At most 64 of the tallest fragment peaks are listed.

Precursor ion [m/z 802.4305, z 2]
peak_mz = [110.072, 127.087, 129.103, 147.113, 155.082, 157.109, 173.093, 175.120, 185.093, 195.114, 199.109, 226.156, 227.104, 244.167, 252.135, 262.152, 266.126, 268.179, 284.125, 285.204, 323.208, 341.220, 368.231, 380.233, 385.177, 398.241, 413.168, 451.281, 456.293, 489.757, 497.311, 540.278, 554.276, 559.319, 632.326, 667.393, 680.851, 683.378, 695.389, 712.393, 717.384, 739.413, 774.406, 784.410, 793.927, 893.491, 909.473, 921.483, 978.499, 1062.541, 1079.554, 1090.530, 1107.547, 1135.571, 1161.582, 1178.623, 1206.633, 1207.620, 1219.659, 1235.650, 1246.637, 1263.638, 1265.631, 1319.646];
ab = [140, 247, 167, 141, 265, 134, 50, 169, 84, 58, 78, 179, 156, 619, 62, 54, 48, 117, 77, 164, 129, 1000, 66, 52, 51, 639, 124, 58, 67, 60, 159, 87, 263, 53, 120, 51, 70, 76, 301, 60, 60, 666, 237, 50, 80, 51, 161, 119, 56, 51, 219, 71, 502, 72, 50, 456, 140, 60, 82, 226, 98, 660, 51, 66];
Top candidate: RKPSPEPEGEVGPPK, 99%
Theoretical neutral mass: 1602.8366 Da | Precursor error: +6.2 ppm | Organism: Homo sapiens | Precursor neutral mass: 1602.846 Da | Stretches of unproven order: R1-K2, P3-S4, P5-E6, P7-E8
Assignments: 127.09 int(GP-CO), 129.10 y1-H2O, 147.11 y1, 155.08 int(GP), 185.09 int(PS), 195.11 int(PP), 199.11 int(PE-CO), 226.16 y2-H2O, 227.10 int(PE), 244.17 y2, 252.14 int(GPP), 268.18 b2-NH3, 284.13 int(PEG), 285.20 b2, 323.21 y3-H2O, 341.22 y3, 380.23 y4-H2O, 398.24 y4, 413.17 int(EPEG), 451.28 b4-H2O, 489.76 b9(2+), 497.31 y5, 554.28 b10(2+), 632.33 b12(2+), 667.39 a6, 680.85 b13(2+), 683.38 y7, 695.39 b6, 893.49 a8, 909.47 y9, 921.48 b8, 978.50 b9, 1079.55 a10, 1090.53 b10-NH3, 1107.55 b10, 1135.57 y11, 1235.65 a12, 1263.64 b12, 1319.65 y13

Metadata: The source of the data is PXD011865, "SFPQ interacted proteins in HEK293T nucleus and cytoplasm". Derived from Homo sapiens. Sample details: strain: HEK293T; material: cytoplasmic fraction; extract: anti-SFPQ immunoprecipitation. Digestion: trypsin. Data were collected with HCD fragmentation on LTQ Orbitrap Elite.